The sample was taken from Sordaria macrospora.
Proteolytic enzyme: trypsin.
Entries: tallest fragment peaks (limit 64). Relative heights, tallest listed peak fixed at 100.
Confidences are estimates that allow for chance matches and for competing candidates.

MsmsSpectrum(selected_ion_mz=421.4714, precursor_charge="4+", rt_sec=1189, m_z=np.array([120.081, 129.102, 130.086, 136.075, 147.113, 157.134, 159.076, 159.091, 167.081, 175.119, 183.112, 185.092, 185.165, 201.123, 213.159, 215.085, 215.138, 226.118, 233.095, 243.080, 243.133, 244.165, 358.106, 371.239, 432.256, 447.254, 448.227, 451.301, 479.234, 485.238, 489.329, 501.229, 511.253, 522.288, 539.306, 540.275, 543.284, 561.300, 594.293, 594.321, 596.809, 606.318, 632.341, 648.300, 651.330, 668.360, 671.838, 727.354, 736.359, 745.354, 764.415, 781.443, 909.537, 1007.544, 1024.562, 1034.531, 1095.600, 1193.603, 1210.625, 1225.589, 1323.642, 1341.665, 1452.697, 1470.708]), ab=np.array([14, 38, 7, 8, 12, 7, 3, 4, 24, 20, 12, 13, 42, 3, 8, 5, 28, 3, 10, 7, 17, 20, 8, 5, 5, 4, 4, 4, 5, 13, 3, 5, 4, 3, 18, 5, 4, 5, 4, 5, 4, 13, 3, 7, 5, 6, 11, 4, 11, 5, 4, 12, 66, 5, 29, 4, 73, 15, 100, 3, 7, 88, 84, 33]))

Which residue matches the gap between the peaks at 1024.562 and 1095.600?
The gap comes to 71.038. The residue that fits is alanine (A), residue mass 71.037.

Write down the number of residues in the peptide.
It has 14 residues.

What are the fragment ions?
175.119 -> y1 | 668.360 -> y5 | 781.443 -> y6 | 909.537 -> y7 | 1024.562 -> y8 | 1095.600 -> y9 | 1210.625 -> y10 | 1341.665 -> y11 | 1470.708 -> y12 | 213.159 -> b2 | 522.288 -> y4-17 | 651.330 -> y5-17 | 764.415 -> y6-17 | 1007.544 -> y8-17 | 1193.603 -> y10-17 | 596.809 -> y10-18^2 | 1452.697 -> y12-18 | 185.165 -> a2 | 215.138 -> int LE-28 | 243.133 -> int LE

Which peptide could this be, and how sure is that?
VLEMDADKLEAHRR, probability 0.99

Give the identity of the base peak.
The peak at m/z 1210.625 is the ion y10, which here means the last 10 residues (DADKLEAHRR), charge 1+.